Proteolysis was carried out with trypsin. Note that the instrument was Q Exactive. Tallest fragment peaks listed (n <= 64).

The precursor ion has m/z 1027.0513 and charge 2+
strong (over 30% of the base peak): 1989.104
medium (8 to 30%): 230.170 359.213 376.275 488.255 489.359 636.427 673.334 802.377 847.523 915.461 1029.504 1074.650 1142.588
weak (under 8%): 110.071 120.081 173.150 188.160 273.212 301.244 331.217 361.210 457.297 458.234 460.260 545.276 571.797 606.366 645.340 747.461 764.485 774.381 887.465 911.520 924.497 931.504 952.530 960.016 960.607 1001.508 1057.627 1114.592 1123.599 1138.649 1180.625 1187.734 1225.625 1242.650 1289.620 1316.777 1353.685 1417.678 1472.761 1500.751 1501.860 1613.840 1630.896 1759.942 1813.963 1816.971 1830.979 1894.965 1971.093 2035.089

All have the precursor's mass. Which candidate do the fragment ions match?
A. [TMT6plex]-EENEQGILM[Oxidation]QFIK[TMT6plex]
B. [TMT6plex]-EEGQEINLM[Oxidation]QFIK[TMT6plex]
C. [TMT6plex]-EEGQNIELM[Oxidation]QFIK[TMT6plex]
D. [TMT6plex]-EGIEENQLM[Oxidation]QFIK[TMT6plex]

B - [TMT6plex]-EEGQEINLM[Oxidation]QFIK[TMT6plex].

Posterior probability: 99%
What each peak is: 376.275: y(1), 489.359: y(2), 636.427: y(3), 764.485: y(4), 911.520: y(5), 1138.649: y(7), 359.213: b(1), 488.255: b(2), 545.276: b(3), 673.334: b(4), 802.377: b(5), 915.461: b(6), 1029.504: b(7), 1142.588: b(8), 1289.620: b(9), 1417.678: b(10), 747.461: y(4)-NH3, 847.523: y(5)-CH4SO, 960.607: y(6)-CH4SO, 1074.650: y(7)-CH4SO, 1187.734: y(8)-CH4SO, 1316.777: y(9)-CH4SO, 1501.860: y(11)-CH4SO, 1630.896: y(12)-CH4SO, 1225.625: b(9)-CH4SO, 1353.685: b(10)-CH4SO, 1500.751: b(11)-CH4SO, 1613.840: b(12)-CH4SO, 331.217: a(1), 460.260: a(2), 645.340: a(4), 774.381: a(5), 887.465: a(6), 1001.508: a(7), 1114.592: a(8), 120.081: imm(F), 230.170: cleaved tag